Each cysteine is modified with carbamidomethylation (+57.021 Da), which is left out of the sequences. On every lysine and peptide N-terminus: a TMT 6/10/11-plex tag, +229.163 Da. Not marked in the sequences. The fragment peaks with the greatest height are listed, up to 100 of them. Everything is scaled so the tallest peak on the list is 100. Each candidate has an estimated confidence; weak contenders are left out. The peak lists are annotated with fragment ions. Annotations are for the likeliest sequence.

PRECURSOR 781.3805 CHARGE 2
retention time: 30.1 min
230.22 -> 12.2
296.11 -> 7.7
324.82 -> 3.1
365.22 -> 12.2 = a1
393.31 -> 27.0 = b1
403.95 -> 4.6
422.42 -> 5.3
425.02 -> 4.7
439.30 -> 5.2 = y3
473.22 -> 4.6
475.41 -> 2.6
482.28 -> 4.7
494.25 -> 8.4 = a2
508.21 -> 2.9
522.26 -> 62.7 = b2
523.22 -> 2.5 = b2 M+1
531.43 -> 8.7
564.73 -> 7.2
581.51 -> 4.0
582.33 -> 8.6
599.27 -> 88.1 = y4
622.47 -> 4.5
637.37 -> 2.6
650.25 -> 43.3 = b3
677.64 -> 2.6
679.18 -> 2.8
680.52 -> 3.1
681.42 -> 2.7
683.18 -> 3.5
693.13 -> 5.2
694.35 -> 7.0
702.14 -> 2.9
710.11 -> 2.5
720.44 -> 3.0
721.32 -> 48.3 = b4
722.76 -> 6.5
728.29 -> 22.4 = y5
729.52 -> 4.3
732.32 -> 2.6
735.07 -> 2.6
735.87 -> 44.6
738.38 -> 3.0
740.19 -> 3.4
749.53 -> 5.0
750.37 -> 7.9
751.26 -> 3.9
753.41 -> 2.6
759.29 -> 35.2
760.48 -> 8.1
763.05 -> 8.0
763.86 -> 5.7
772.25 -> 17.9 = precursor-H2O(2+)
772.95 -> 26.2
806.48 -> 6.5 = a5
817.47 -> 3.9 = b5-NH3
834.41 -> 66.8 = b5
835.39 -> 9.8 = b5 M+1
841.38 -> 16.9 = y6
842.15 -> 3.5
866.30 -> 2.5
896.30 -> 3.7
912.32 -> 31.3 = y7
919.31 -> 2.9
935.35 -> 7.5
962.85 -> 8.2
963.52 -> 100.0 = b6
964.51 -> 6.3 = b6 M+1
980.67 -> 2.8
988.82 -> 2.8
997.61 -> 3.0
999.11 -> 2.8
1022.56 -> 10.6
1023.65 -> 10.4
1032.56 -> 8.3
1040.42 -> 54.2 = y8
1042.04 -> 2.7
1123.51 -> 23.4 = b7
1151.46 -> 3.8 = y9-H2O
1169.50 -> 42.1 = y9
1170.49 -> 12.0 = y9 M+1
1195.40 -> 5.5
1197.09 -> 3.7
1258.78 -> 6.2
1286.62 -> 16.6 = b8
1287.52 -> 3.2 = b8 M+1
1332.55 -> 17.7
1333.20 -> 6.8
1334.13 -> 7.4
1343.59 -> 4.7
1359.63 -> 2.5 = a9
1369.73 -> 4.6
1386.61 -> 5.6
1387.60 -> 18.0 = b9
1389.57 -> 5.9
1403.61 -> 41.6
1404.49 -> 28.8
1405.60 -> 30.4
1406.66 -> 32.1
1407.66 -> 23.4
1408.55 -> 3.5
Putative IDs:
- YEQAIECYTR (prob. 99%)
Modifications: only the fixed ones; Theoretical neutral mass: 1560.7445 Da; Precursor mass error: +1.2 ppm; Share of listed intensity explained: 56%; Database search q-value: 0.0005; Organism: Mus musculus; Observed mass: 1560.746 Da; Order not fixed by the main ion series: none

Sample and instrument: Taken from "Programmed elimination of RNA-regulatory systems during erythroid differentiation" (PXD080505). Species listed for the study: Homo sapiens and Mus musculus. Sample details: material: sorted blood reticulocytes; method: TMT multiplexed, SPS-MS3 with FAIMS; fraction: BPRP fraction 11. Enzyme: trypsin. The technique used to fragment the peptides was CID. MS2 resolution: low (0.5 m/z tolerance).